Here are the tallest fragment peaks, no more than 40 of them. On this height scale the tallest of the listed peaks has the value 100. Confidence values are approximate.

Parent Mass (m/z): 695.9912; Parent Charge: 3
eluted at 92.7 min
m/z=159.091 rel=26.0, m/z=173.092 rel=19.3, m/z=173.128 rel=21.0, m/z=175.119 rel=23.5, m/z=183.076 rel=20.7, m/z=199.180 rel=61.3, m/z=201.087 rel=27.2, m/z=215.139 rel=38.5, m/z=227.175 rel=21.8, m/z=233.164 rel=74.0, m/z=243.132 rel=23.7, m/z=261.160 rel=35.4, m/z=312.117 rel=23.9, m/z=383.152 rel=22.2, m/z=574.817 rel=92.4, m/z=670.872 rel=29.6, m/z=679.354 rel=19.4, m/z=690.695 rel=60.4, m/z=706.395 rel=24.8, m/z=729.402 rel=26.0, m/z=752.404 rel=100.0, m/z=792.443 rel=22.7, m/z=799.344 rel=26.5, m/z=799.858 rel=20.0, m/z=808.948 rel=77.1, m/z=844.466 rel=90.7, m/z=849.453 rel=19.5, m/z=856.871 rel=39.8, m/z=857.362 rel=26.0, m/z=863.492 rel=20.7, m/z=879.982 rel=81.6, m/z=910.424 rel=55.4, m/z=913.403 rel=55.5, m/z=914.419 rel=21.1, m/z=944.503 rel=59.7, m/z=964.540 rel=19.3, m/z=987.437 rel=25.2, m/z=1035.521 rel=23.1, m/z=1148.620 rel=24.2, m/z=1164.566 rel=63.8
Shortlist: {"LFLDGEEEKEWAFEESK": 0.60}
Measured neutral mass: 2084.952 Da
Fragment assignments:
- a(2), 233.164
- y(15)++, 913.403
- y(14)++, 856.871
- b(2), 261.160
- y(13)++, 799.344
- Imm-W, 159.091
- y(3)-H2O++, 173.092

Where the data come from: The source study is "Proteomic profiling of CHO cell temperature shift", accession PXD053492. Biological source: Cricetulus griseus. Recorded for this sample: strain: CHO-K1 (monoclonal antibody producing); material: cells; medium: SFM-II; treatment: temperature shift to 31 °C. Proteins were digested with trypsin. Instrument: Orbitrap Eclipse, HCD.